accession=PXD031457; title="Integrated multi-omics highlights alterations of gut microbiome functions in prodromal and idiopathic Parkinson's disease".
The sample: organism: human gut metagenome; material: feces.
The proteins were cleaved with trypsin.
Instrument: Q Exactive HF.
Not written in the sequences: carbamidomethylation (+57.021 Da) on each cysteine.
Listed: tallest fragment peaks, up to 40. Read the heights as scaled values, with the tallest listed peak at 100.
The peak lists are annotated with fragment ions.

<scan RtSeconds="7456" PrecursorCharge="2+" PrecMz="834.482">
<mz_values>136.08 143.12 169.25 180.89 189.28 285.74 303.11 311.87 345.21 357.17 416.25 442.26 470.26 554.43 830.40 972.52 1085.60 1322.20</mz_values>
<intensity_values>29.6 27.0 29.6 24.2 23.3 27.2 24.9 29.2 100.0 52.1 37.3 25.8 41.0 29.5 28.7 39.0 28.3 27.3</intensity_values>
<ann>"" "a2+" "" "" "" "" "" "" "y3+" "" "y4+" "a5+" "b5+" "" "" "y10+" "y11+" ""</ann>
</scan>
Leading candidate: GIIDAILSGAILDAPTK (fairly high)
Formula: C75H130N18O24; Monoisotopic mass: 1666.9505 Da; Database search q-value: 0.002